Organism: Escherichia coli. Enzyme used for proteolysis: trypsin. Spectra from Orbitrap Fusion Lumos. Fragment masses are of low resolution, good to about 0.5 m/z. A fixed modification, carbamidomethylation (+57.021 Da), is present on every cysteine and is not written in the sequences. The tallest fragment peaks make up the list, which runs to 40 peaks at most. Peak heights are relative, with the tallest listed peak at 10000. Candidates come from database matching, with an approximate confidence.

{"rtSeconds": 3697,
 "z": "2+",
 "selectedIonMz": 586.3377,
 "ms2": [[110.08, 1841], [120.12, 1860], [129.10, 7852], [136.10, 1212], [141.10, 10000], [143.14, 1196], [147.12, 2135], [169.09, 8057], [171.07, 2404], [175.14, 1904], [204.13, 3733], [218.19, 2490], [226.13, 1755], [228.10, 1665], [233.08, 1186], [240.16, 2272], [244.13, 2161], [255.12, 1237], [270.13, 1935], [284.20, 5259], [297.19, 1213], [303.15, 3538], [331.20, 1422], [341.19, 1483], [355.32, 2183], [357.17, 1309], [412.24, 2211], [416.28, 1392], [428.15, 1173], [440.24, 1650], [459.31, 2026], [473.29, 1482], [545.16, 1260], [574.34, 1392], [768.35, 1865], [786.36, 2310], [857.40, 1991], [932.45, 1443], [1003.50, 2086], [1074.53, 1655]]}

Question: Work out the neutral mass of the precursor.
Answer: A neutral mass of 1170.661 Da follows from (m/z − 1.00728) × 2.

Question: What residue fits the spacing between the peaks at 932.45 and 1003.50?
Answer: The difference is 71.05, which corresponds to alanine (A), residue mass 71.04.

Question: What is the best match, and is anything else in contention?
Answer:
#1 PAAGSTLDKIAK (confident)

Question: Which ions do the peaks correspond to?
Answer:
mz,ion
129.10,y1-H2O
141.10,a2
147.12,y1
169.09,b2
218.19,y2
240.16,b3
297.19,b4
331.20,y3
459.31,y4
574.34,y5
932.45,y9
1003.50,y10
1074.53,y11

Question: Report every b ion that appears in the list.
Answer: b2, b3 and b4.